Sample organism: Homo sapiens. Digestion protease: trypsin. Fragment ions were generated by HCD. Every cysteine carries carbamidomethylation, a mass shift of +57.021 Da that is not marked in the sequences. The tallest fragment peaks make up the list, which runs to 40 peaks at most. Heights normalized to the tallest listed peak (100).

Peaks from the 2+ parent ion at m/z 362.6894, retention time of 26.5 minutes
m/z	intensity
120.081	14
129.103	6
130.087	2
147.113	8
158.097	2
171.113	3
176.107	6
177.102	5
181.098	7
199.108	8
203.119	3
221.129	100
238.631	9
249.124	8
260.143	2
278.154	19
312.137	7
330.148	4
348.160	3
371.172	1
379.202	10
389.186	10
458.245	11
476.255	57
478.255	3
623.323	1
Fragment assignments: imm F 120.081, y1-H2O 129.103, y1-NH3 130.087, y1 147.113, internal PT-CO 171.113, internal PT-H2O 181.098, internal PT 199.108, a2 221.129, y4++ 238.631, b2 249.124, y2-H2O 260.143, y2 278.154, internal PTM-H2O 312.137, internal PTM 330.148, y3 379.202, y4-H2O 458.245, y4 476.255, y5 623.323
Top hit: TFPTMK (0.99)
Mods: none; Calculated monoisotopic mass: 723.3625 Da; Mass error: +2.3 ppm; Matched intensity: 89%; Bond coverage: 5 of 5; From protein: Decapping and exoribonuclease protein (DXO, O77932); Species: Homo sapiens; Residues the ladder does not order: none